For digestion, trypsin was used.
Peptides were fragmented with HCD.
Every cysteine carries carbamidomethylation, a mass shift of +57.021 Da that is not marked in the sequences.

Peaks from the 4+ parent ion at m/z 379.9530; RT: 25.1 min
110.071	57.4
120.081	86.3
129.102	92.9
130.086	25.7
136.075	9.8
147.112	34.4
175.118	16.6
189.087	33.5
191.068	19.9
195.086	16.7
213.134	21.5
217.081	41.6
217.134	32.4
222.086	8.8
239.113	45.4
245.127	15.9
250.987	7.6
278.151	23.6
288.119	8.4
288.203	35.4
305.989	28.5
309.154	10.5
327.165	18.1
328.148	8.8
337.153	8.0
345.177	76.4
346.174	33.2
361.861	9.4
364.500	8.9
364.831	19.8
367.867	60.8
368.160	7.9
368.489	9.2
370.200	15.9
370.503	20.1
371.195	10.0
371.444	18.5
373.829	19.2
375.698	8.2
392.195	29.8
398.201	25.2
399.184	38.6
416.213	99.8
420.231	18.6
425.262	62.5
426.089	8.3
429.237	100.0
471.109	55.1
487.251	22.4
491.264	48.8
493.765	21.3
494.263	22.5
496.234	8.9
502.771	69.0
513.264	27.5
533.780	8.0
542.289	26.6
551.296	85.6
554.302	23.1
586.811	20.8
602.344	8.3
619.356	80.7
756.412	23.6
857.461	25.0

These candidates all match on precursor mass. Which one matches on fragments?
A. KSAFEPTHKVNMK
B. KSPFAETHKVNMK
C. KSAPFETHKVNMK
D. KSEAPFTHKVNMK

D (KSEAPFTHKVNMK).

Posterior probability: 0.99
Matched peaks:
147.112  y1+
278.151  y2+
392.195  y3+
491.264  y4+
619.356  y5+
756.412  y6+
857.461  y7+
429.237  y7++
502.771  y8++
551.296  y9++
367.867  y9+++
586.811  y10++
345.177  b3+
416.213  b4+
513.264  b5+
129.102  y1-H2O+
130.086  y1-NH3+
370.200  y6-NH3++
420.231  y7-H2O++
493.765  y8-H2O++
542.289  y9-H2O++
327.165  b3-H2O+
328.148  b3-NH3+
398.201  b4-H2O+
399.184  b4-NH3+
496.234  b5-NH3+
554.302  b10-H2O++
375.698  p-NH3++++
189.087  int(SE-CO)
217.081  int(SE)
217.134  int(PF-CO)
239.113  int(TH)
245.127  int(PF)
288.119  int(SEA)
346.174  int(PFT)
110.071  imm(H)
120.081  imm(F)
494.263  y8-H2O++ isotope